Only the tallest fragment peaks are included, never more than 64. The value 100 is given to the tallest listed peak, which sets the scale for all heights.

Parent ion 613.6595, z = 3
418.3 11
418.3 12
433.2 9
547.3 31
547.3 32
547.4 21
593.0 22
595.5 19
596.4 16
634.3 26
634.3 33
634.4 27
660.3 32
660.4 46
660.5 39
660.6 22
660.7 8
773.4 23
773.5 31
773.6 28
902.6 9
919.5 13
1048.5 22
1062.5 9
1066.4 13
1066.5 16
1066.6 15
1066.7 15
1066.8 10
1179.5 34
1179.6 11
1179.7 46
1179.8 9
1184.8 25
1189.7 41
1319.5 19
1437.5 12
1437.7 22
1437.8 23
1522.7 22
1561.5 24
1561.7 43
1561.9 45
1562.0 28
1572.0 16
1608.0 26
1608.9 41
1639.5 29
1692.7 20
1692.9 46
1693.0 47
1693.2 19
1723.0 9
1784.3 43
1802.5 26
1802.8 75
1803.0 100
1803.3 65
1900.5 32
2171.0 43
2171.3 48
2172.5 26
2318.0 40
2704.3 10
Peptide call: YEELVTTTEILETGIK 99%
Modifications: none | Elemental formula: C82H135N17O30 | Calculated mass: 1837.9561 Da | Precursor error: +0.3 ppm | Explained intensity: 19% | Protein match: ATP synthase subunit beta (atpD, Q6MS94) | Residues: 128-143 | Measured neutral mass: 1837.957 Da | Order not shown by the fragments: Y1-V5, G14-I15
Peak identities: 1693.0 [b15]; 1179.7 [b10]; 660.4 [y6]; 634.3 [b5]; 547.3 [y5]; 773.5 [y7]; 1048.5 [b9-H2O]; 1522.7 [b13]; 1066.5 [b9]; 919.5 [b8-H2O]; 418.3 [y4]; 902.6 [y8]

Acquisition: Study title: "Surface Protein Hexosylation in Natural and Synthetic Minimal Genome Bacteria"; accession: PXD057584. Species listed for the study: Mycoplasmoides genitalium G37 and Mycoplasma mycoides subsp. capri str. GM12. Conditions of this sample: strain: JCVI-Syn3A; material: membrane-enriched cell fraction; genotype: synthetic minimal genome; medium: SP4 medium with 3 mg/mL maltose; time: stationary phase; extract: trypsin/Lys-C digest, C18 cleanup. Digestion: trypsin. Acquisition was done on LTQ Orbitrap Velos Pro. Low-resolution MS/MS; allow 0.5 m/z on fragment masses.